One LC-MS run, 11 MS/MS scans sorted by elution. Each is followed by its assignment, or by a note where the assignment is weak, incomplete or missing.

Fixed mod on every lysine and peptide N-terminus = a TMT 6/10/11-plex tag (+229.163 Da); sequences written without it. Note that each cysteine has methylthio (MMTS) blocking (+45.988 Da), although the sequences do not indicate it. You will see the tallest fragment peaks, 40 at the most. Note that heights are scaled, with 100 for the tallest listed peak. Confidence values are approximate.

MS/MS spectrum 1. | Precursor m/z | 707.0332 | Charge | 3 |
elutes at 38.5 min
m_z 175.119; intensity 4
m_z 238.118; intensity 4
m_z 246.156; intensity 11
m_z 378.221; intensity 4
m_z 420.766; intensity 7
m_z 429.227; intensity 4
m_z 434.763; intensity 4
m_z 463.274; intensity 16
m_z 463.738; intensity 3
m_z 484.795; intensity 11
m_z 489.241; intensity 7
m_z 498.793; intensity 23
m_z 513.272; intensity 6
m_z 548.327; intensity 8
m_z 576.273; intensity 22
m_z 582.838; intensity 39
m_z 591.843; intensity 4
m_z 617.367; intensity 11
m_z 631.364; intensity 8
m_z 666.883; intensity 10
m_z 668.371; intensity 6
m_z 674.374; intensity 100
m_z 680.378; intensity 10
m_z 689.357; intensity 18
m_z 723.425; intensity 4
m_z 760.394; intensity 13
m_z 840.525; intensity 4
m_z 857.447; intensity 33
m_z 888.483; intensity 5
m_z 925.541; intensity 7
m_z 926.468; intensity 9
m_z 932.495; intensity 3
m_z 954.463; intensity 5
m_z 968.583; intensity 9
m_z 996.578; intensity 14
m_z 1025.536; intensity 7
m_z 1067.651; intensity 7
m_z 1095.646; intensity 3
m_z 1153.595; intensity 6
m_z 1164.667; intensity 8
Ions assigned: 175.119 y1, 246.156 y2, 378.221 b6++, 434.763 b7++, 463.274 b8++, 463.738 y10-H3PO4++, 489.241 y5, 498.793 b9++, 513.272 y11-H3PO4++, 548.327 b10++, 582.838 b11-H2O++, 591.843 b11++, 631.364 b12-H2O++, 666.883 b13-H2O++, 674.374 precursor-H3PO4+++, 723.425 b14-H2O++, 888.483 b18-H3PO4++, 925.541 b8, 926.468 y10-H3PO4, 968.583 a9, 996.578 b9, 1025.536 y11-H3PO4, 1067.651 a10, 1095.646 b10, 1153.595 y13-H3PO4, 1164.667 b11-H2O
Likeliest peptide: RPAGGSLGAVSPALS[Phospho]GGQ[Deamidated]AR [very likely]
PTMs: phosphorylation on S15 and deamidation on Q18 | Mass error: -0.4 ppm | Explained intensity: 68% | Cleavages seen: 9 of 19 | Taxon: Mus musculus

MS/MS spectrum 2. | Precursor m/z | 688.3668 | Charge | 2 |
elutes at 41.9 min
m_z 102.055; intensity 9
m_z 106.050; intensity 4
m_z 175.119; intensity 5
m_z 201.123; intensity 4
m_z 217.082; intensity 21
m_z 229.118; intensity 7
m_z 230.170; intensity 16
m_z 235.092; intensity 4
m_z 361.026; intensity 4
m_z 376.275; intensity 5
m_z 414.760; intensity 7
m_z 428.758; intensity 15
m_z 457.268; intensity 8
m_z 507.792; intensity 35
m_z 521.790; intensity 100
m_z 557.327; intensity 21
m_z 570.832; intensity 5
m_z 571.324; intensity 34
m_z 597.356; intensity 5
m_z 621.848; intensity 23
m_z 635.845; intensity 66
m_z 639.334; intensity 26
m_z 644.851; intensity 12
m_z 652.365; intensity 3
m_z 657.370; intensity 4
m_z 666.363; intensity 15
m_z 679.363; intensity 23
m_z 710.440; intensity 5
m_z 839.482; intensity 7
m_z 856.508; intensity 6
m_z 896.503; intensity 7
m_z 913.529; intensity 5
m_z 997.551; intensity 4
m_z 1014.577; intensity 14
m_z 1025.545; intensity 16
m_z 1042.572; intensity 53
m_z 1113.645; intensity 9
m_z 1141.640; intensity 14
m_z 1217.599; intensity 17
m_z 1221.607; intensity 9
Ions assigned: 102.055 imm(E), 106.050 y1, 201.123 internal EV-CO, 217.082 y2-H2O, 229.118 internal EV, 230.170 cleaved tag, 235.092 y2, 428.758 b5++, 457.268 b6++, 521.790 b7++, 571.324 b8++, 597.356 b3-NH3, 635.845 b9++, 679.363 precursor-H2O++, 710.440 b4-NH3, 839.482 b5-NH3, 856.508 b5, 896.503 b6-NH3, 913.529 b6, 1014.577 a7, 1025.545 b7-NH3, 1042.572 b7, 1113.645 a8, 1141.640 b8
Likeliest peptide: VRELEGEVES [near certain]
PTMs: only the fixed ones | Mass error: -0.2 ppm | Explained intensity: 70% | Cleavages seen: 5 of 9 | Taxon: Mus musculus | Cleavage: one end was not made by the enzyme

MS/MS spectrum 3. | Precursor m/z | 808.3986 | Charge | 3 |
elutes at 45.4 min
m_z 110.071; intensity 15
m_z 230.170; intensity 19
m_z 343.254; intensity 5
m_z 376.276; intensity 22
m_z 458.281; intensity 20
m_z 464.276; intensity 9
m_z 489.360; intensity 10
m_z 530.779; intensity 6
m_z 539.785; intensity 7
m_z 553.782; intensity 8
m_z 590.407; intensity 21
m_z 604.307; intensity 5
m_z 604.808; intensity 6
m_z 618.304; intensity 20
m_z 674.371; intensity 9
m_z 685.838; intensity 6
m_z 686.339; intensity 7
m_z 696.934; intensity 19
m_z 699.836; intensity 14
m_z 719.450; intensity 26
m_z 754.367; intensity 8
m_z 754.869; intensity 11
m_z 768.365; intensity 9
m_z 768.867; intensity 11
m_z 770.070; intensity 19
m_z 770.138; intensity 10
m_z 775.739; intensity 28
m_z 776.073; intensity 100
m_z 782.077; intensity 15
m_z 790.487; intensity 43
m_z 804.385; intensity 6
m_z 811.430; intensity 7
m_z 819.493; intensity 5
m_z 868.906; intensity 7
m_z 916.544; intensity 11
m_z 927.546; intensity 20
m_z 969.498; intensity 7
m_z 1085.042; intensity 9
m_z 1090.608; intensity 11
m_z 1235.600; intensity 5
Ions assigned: 110.071 imm(H), 230.170 cleaved tag, 343.254 b1, 376.276 y1, 458.281 b2, 464.276 y6++, 489.360 y2, 553.782 b8-H3PO4++, 590.407 y3, 618.304 b9-H3PO4++, 674.371 b4-H3PO4, 699.836 b10-H3PO4++, 719.450 y4, 768.365 b11-H3PO4++, 768.867 b11-H3PO4++ 13C, 775.739 precursor-H3PO4+++, 790.487 y5, 811.430 b5-H3PO4, 927.546 y6, 969.498 b7-H3PO4, 1090.608 y7, 1235.600 b9-H3PO4
Likeliest peptide: LN[Deamidated]FS[Phospho]HGTHEYHAETIK [very likely]
PTMs: deamidation on N2 and phosphorylation on S4 | Mass error: +0.6 ppm | Explained intensity: 57% | Cleavages seen: 9 of 15 | Taxon: Mus musculus

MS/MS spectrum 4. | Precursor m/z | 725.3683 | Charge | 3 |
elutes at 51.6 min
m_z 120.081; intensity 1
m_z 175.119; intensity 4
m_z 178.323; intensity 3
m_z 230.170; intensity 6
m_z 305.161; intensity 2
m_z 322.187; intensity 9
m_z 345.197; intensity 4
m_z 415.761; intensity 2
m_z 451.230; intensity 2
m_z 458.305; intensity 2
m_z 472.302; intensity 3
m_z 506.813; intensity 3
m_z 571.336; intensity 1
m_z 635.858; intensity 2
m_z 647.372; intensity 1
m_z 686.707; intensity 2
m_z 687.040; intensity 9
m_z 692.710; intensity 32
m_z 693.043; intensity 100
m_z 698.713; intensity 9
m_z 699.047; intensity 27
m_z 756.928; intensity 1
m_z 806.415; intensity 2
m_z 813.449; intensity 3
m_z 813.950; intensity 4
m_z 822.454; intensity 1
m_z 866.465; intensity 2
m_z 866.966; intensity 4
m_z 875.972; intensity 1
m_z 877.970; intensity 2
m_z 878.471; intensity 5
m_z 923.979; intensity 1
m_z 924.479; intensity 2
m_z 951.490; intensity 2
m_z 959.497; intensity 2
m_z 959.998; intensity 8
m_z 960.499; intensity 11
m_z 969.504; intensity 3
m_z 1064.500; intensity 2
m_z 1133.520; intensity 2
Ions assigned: 120.081 imm(F), 175.119 y1, 230.170 cleaved tag, 305.161 y2-NH3, 322.187 y2, 345.197 b1, 415.761 b4++, 451.230 y3, 472.302 b5++, 506.813 b6-H3PO4++, 571.336 b7-H3PO4++, 635.858 b8-H3PO4++, 692.710 precursor-H3PO4+++, 806.415 y6, 813.449 b11-H3PO4++, 813.950 b11-H3PO4++ 13C, 866.465 y13-H3PO4++, 866.966 y13-H3PO4++ 13C, 877.970 b12-H3PO4++, 1064.500 y8, 1133.520 y9-H3PO4
Likeliest peptide: DAKGLS[Phospho]Q[Deamidated]EQLNEFR [very likely]
PTMs: phosphorylation on S6 and deamidation on Q7 | Mass error: +0.4 ppm | Explained intensity: 33% | Cleavages seen: 8 of 13 | Taxon: Mus musculus

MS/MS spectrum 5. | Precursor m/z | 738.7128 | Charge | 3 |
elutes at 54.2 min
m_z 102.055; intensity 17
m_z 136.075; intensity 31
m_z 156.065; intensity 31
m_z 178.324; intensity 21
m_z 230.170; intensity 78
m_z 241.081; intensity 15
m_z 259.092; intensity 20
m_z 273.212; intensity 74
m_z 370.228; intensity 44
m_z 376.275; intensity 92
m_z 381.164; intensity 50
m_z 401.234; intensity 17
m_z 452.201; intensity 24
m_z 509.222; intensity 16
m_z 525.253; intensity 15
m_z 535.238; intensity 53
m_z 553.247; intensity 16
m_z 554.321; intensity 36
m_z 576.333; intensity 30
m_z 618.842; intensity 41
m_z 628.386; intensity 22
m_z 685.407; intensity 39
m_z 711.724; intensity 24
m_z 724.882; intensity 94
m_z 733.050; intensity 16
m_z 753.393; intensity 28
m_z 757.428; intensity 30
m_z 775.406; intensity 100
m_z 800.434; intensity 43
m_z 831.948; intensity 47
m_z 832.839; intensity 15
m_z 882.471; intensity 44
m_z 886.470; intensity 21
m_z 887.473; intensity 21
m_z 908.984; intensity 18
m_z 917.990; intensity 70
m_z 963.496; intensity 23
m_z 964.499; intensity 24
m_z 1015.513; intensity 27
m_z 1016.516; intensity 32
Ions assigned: 102.055 imm(E), 230.170 cleaved tag, 376.275 y1, 554.321 y7++, 618.842 y8++, 724.882 y10++, 775.406 y11++, 831.948 y12++, 882.471 y13++, 908.984 y14-H2O++, 917.990 y14++
Likeliest peptide: CATITPDEARVEEFK with an M+1 precursor [near certain]
PTMs: only the fixed ones | Explained intensity: 44% | Cleavages seen: 8 of 14 | Taxon: Mus musculus

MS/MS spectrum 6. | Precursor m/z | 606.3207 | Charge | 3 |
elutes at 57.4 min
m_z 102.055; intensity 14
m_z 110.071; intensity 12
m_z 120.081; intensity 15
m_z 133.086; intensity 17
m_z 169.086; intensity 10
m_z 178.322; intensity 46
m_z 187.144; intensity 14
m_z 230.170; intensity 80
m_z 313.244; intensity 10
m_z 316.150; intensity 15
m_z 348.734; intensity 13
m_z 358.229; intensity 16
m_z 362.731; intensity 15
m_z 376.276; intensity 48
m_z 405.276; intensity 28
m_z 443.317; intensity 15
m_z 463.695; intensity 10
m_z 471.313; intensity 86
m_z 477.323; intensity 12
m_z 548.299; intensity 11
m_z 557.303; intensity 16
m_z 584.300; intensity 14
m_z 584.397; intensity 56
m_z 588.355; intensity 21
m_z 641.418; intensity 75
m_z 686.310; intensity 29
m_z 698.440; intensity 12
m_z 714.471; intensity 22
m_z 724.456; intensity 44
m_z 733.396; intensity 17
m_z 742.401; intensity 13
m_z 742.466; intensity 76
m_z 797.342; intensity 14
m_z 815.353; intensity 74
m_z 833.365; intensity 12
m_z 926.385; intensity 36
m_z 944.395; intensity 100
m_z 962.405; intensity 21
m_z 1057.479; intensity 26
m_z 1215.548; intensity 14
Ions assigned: 102.055 imm(E), 230.170 cleaved tag, 358.229 b2, 443.317 a3, 471.313 b3, 584.397 b4, 641.418 b5, 686.310 y5-H2O, 714.471 a6, 724.456 b6-H2O, 742.466 b6, 815.353 y6-H2O, 833.365 y6, 944.395 y7-H2O, 962.405 y7, 1057.479 y8-H2O, 1215.548 y10-H2O
Likeliest peptide: AGLLGTLEEM[Oxidation]RD[Dehydrated]ER [long shot]; alternatively AGLLGTLEEM[Oxidation]RDE[Dehydrated]R [long shot]; alternatively AGLLGTLEE[Dehydrated]M[Oxidation]RDER [long shot]; alternatively AGLLGTLE[Dehydrated]EM[Oxidation]RDER [long shot]
The doubt is over which residue is modified.
Taxon: Mus musculus

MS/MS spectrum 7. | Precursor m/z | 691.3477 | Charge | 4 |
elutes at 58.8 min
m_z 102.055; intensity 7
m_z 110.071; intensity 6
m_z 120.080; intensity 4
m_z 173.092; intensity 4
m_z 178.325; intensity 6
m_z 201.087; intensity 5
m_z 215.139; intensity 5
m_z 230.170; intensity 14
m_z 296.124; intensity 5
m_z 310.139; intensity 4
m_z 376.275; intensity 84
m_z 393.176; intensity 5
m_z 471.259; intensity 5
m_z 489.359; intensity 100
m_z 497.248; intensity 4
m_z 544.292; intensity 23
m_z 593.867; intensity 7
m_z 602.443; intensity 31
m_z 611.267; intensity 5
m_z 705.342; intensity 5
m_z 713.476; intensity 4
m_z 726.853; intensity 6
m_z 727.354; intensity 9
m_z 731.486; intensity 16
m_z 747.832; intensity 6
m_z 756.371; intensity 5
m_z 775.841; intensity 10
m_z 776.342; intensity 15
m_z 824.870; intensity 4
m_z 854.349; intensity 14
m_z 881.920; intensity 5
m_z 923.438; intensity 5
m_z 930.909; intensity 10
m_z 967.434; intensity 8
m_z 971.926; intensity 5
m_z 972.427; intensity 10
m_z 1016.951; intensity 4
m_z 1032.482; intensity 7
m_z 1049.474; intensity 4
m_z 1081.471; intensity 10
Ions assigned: 102.055 imm(E), 110.071 imm(H), 173.092 internal TA, 201.087 internal AE, 230.170 cleaved tag, 310.139 internal PPD, 376.275 y1, 489.359 y2, 544.292 b4-H3PO4, 602.443 y3, 611.267 internal PPDTAE, 713.476 y4-H2O, 726.853 b12-H3PO4++, 727.354 b12-H3PO4++ 13C, 731.486 y4, 756.371 b6-H3PO4, 775.841 b12++, 776.342 b12++ 13C, 854.349 b6, 967.434 b7, 971.926 b16-H2O++, 972.427 b16-NH3++
Likeliest peptide: GSTS[Phospho]PDLLM[Oxidation]HQ[Deamidated]GPPDTAEIIK [very likely]
PTMs: phosphorylation on S4, oxidation on M9 and deamidation on Q11 | Mass error: -1.2 ppm | Explained intensity: 79% | Cleavages seen: 7 of 20

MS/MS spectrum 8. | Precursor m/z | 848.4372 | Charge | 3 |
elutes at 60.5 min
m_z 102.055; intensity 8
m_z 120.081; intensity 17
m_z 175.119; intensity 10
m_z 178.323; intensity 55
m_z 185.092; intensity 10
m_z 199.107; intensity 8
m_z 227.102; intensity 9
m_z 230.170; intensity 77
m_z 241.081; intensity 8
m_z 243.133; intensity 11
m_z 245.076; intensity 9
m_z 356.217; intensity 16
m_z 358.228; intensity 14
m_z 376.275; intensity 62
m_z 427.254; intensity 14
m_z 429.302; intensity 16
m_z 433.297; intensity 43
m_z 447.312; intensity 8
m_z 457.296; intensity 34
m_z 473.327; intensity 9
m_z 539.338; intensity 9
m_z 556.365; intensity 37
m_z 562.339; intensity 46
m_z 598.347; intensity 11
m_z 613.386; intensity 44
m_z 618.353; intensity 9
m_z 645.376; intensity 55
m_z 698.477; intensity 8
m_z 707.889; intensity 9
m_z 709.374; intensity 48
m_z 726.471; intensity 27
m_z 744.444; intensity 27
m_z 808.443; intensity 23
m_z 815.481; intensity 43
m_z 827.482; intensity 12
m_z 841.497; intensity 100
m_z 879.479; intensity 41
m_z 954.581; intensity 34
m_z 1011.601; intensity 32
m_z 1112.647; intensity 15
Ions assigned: 102.055 imm(E), 230.170 cleaved tag, 358.228 b2, 376.275 y1, 429.302 a3, 433.297 y2, 457.296 b3, 556.365 b4, 562.339 y3, 613.386 b5, 645.376 y4-CH4SO, 698.477 a6, 709.374 y4, 726.471 b6, 744.444 y5-CH4SO, 808.443 y5, 815.481 y6-CH4SO, 841.497 b7, 879.479 y6, 954.581 b8, 1011.601 b9, 1112.647 b10
Likeliest peptide: GAVVGIDLGTTNSCVAVM[Oxidation]EGK with an M+2 precursor [likely]; alternatively GAVVGIDLGTTN[Deamidated]SCVAVM[Oxidation]EGK with an M+1 precursor [long shot]
The 1 Da shift has two readings: isotope or deamidation.
Taxon: Mus musculus

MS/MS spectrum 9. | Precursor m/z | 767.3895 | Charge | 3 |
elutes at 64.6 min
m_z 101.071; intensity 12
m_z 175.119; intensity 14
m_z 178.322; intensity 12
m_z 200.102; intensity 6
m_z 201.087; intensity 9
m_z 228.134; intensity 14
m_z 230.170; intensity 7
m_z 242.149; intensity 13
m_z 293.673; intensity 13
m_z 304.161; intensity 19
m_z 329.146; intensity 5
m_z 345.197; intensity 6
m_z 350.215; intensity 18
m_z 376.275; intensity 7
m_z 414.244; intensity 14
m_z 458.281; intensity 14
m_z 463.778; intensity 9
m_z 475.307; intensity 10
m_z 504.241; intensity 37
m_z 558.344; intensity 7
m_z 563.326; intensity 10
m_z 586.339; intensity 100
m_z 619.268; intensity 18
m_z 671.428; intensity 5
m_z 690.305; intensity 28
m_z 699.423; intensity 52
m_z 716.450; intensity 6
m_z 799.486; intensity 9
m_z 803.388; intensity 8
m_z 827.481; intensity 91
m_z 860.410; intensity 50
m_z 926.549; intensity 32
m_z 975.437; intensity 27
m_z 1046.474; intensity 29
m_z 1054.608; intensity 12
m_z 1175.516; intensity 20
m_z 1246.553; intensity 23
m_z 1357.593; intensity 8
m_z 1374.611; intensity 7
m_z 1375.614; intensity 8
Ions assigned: 101.071 imm(Q), 175.119 y1, 200.102 internal QA, 201.087 internal AE, 228.134 internal QV, 230.170 cleaved tag, 242.149 internal LQ, 304.161 y2, 329.146 internal QAE, 345.197 b1, 458.281 b2, 504.241 y4, 558.344 a3, 586.339 b3, 619.268 y5, 671.428 a4, 690.305 y6, 699.423 b4, 799.486 a5, 803.388 y7, 827.481 b5, 860.410 y8, 926.549 b6, 975.437 y9, 1046.474 y10, 1054.608 b7, 1175.516 y11, 1246.553 y12, 1357.593 y13-NH3, 1374.611 y13, 1375.614 y13 13C
Likeliest peptide: DLQLQVQAEADGLADAEER [near certain]
PTMs: only the fixed ones | Mass error: -1.2 ppm | Explained intensity: 87% | Cleavages seen: 17 of 18 | Taxon: Mus musculus | Cleavage: one end was not made by the enzyme

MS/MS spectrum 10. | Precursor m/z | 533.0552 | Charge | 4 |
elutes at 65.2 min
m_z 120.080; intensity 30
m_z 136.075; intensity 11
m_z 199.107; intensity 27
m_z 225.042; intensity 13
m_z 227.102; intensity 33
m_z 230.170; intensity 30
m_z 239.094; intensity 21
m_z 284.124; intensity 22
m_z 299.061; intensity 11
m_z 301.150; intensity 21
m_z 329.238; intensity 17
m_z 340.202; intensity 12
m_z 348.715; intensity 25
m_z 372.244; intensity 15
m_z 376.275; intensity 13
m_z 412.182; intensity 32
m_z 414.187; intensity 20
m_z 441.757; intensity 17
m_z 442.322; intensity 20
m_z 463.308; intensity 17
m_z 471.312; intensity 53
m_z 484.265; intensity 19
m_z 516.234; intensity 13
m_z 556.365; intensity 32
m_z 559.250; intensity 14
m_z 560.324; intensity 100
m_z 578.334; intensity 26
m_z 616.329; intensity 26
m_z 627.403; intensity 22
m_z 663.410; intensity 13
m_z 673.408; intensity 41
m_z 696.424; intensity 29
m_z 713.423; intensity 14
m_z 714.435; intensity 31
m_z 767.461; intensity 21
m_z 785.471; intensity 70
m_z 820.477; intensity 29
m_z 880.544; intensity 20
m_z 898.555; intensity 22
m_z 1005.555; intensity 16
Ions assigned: 120.080 imm(F), 199.107 internal PE-CO, 227.102 internal PE, 230.170 cleaved tag, 284.124 internal PEG, 329.238 b1, 376.275 y1, 412.182 internal PEGQ, 442.322 b2, 463.308 y2, 556.365 b3, 559.250 internal PEGQF, 560.324 y3, 616.329 y9++, 627.403 b4, 673.408 y4, 696.424 b5-H2O, 714.435 b5, 767.461 b6-H2O, 785.471 b6, 820.477 y5, 880.544 b7-H2O, 898.555 b7, 1005.555 y7
Likeliest peptide: VLNASAIPEGQFID[Dehydrated]SK [very likely]
PTMs: dehydration on D14 | Mass error: -0.8 ppm | Explained intensity: 70% | Cleavages seen: 13 of 15

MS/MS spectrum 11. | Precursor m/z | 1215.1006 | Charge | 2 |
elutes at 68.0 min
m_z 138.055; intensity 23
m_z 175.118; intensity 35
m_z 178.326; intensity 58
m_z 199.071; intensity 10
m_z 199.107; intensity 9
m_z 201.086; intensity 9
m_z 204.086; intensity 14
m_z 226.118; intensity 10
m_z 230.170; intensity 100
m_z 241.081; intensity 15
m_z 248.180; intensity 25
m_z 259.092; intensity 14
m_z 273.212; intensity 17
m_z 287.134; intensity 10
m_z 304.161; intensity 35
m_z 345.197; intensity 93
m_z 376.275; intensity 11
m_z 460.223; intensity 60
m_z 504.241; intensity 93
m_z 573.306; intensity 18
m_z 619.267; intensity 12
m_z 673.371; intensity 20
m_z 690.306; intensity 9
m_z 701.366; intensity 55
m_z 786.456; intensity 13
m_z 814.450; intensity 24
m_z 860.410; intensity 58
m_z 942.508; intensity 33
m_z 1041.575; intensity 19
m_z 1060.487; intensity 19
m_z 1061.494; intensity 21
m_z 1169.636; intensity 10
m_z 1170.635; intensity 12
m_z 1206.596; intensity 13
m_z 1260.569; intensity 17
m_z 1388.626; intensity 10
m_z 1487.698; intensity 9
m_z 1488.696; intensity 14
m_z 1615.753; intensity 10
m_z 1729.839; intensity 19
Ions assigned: 175.118 y1, 201.086 internal AE, 230.170 cleaved tag, 241.081 internal EE-H2O, 259.092 internal EE, 287.134 y2-NH3, 304.161 y2, 345.197 b1, 460.223 b2, 504.241 y4, 573.306 b3, 619.267 y5, 673.371 a4, 690.306 y6, 701.366 b4, 786.456 a5, 814.450 b5, 860.410 y8, 942.508 b6, 1041.575 b7, 1060.487 y10, 1061.494 y10 13C, 1169.636 b8, 1170.635 b8 13C, 1206.596 precursor-NH3++, 1260.569 y12, 1388.626 y13, 1487.698 y14, 1488.696 y14 13C, 1615.753 y15
Likeliest peptide: N[Deamidated]DLQLQVQAEAEGLADAEER [near certain]
PTMs: deamidation on N1 | Mass error: -2.2 ppm | Explained intensity: 81% | Cleavages seen: 15 of 19 | Taxon: Mus musculus

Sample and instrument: Derived from Mus musculus. Conditions of this sample: strain: C57BL/6J; material: quadriceps muscle; extract: TiO2 phosphopeptide enrichment (acetyl-lysine flow-through); sex: female; mixed groups: young, aged, aged + Corylin, pooled reference. Digestion: trypsin. Recorded on Orbitrap Fusion Lumos.